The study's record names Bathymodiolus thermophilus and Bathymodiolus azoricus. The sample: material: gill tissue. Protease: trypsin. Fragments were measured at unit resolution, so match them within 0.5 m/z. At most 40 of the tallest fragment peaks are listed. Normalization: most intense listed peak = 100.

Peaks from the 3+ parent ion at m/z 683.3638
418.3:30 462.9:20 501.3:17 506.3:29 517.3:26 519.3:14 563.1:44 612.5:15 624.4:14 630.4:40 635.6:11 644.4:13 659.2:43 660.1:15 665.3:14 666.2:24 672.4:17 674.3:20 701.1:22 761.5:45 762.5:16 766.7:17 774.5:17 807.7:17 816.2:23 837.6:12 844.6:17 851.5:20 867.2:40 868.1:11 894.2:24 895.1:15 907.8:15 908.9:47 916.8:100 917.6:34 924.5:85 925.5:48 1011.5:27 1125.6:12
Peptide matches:
1. SEVGKPIDGQIYMLVGVDK [99%]
Theoretical neutral mass: 2047.0660 Da; Error: +1.8 ppm; Order taken from the database: S1-E2, G4-K5, P6-Q10, D18-K19
Assignments:
418.3	y4
462.9	y8++
501.3	b5
506.3	b10++
517.3	y5
519.3	y9++
563.1	b11++
630.4	y6
644.4	b12++
761.5	y7
762.5	y7 13C
766.7	b14++
774.5	y14++
816.2	b15++
844.6	b16++
867.2	y16++
894.2	b17++
916.8	y17++
924.5	y8
925.5	y8 13C
1011.5	b10